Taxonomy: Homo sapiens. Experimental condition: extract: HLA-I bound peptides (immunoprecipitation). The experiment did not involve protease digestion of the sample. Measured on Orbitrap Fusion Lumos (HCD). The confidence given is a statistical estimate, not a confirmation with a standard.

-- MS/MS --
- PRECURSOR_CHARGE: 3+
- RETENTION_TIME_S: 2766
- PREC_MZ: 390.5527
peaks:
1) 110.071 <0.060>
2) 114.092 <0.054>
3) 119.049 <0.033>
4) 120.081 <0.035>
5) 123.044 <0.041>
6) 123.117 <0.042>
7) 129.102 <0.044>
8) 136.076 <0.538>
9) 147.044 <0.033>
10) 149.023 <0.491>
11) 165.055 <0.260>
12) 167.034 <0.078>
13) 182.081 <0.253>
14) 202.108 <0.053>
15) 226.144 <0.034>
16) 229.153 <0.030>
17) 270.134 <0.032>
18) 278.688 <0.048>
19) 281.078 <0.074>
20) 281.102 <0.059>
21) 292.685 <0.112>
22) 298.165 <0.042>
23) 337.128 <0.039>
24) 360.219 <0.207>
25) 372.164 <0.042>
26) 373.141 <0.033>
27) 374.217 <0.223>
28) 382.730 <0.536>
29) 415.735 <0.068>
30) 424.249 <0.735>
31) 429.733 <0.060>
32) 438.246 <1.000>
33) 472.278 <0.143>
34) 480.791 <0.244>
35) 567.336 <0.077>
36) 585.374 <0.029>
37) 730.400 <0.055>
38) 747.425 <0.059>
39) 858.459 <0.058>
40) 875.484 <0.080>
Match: RTRAVYQIY [0.99]
PTMs: none; Molecular formula: C53H84N16O14; Monoisotopic mass: 1168.6353 Da; Error: +0.8 ppm; Explained intensity: 41%; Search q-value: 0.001; Protein: Protein C-mannosyl-transferase DPY19L3 (DPY19L3, Q6ZPD9); Protein's organism: Homo sapiens; Precursor neutral mass: 1168.636 Da
Identified fragments:
136.076 imm. Y
182.081 y1
292.685 b5 2+
374.217 b6 2+
429.733 b7-NH3 2+
438.246 b7 2+
567.336 b5-NH3
730.400 b6-NH3
747.425 b6
858.459 b7-NH3
875.484 b7